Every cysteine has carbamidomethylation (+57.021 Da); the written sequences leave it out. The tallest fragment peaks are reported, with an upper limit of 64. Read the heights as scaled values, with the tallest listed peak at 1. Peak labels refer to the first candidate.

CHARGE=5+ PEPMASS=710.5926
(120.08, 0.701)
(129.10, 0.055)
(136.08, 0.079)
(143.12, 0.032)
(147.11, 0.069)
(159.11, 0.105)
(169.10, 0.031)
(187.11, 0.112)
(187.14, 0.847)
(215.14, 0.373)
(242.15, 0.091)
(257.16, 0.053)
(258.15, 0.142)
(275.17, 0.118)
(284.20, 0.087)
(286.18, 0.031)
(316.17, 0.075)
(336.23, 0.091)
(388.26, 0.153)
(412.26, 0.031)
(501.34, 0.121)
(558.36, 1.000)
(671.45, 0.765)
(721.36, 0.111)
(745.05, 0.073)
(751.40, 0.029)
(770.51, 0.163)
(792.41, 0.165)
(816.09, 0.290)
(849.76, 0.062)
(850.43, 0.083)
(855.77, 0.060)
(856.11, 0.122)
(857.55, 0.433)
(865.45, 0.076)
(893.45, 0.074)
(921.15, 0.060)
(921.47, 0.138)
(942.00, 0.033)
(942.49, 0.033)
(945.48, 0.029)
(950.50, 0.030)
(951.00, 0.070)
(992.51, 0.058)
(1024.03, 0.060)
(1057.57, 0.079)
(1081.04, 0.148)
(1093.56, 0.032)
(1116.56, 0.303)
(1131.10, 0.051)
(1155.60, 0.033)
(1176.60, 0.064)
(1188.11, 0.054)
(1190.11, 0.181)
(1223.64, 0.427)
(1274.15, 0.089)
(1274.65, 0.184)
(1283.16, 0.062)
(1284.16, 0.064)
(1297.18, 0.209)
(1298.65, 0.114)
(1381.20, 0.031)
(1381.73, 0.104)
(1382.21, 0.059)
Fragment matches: 147.11 (y1), 275.17 (y2), 388.26 (y3), 501.34 (y4), 558.36 (y5), 671.45 (y6), 336.23 (y6^2+), 770.51 (y7), 857.55 (y8), 215.14 (b2), 286.18 (b3), 751.40 (b13^2+), 1188.11 (b20^2+), 792.41 (b20^3+), 1223.64 (b21^2+), 816.09 (b21^3+), 1297.18 (b22^2+), 129.10 (y1-H2O), 257.16 (y2-H2O), 258.15 (y2-NH3), 1381.20 (b24-H2O^2+), 187.14 (a2), 159.11 (internal VS-CO), 169.10 (internal VS-H2O), 187.11 (internal VS), 242.15 (internal LQ), 284.20 (internal LGL), 412.26 (internal GLLQ), 120.08 (F immonium), 136.08 (Y immonium)
Proposed sequence: TIADYYGHLKEPLLTFHLFDAFVSVLGLLQK, highly likely, 90%
Calculated monoisotopic mass: 3547.9119 Da | Cleavages seen: 14 of 30 | Source protein: DEP domain-containing protein 1B (DEPDC1B, Q8WUY9) | Location: 274-304 | Taxon: Homo sapiens | Residues whose order the peaks leave open: T1-I2, D4-L13, L14-D20

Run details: Biological source: Homo sapiens. Digestion was done with trypsin. Fragmentation mode: HCD.